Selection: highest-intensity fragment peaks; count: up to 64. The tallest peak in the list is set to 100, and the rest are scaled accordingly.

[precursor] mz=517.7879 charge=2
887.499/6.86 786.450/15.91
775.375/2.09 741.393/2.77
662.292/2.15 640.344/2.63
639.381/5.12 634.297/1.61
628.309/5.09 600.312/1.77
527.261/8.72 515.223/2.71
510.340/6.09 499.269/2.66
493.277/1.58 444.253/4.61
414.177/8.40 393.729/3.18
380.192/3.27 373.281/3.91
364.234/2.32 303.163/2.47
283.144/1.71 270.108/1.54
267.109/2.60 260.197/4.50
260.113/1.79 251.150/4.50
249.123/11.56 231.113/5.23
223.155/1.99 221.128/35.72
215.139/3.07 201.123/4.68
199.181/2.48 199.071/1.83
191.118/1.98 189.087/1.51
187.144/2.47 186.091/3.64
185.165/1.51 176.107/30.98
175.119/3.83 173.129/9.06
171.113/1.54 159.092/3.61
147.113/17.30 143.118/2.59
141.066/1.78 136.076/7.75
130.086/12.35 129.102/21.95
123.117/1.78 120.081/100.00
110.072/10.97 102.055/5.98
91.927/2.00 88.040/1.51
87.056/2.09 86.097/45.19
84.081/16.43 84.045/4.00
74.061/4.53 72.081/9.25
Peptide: FTFEHLIK
Probability correct: 0.99
Runners-up: nothing close
Chemical formula: C51H75N11O12
Calculated mass: 1033.5597 Da
Intensity explained: 76%
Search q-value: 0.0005
From protein: Binding-protein-dependent transport systems inner membrane component (Cthe_0749, A3DDF5)
Order not shown by the fragments: none
Ion assignments: 120.08: F immonium | 86.10: L/I immonium | 221.13: a2 | 129.10: y1-H2O | 147.11: y1 | 84.08: K-NH3 immonium | 786.45: y6 | 130.09: y1-NH3 | 249.12: b2 | 110.07: H immonium | 527.26: int. FEHL | 414.18: int. FEH | 887.50: y7 | 510.34: y4 | 102.06: E immonium | 231.11: b2-H2O | 639.38: y5 | 444.25: y7^2 | 74.06: T immonium | 251.15: int. HL | 260.20: y2 | 84.05: E-H2O immonium | 373.28: y3 | 380.19: int. EHL | 393.73: y6^2 | 515.22: int. TFEH | 267.11: int. EH | 364.23: int. HLI | 662.29: b5 | 775.38: b6 | 223.16: int. HL-CO | 634.30: a5 | 493.28: int. EHLI

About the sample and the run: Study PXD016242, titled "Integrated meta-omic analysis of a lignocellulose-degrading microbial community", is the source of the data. Conditions of this sample: organism: SEM1b microbial consortium (Ruminiclostridium thermocellum, Coprothermobacter proteolyticus, Methanothermobacter thermautotrophicus and others); material: cells from culture; medium: spruce cellulose medium; time: 13 h. Digestion: trypsin. Instrument used: Q Exactive. Fragmentation used: HCD.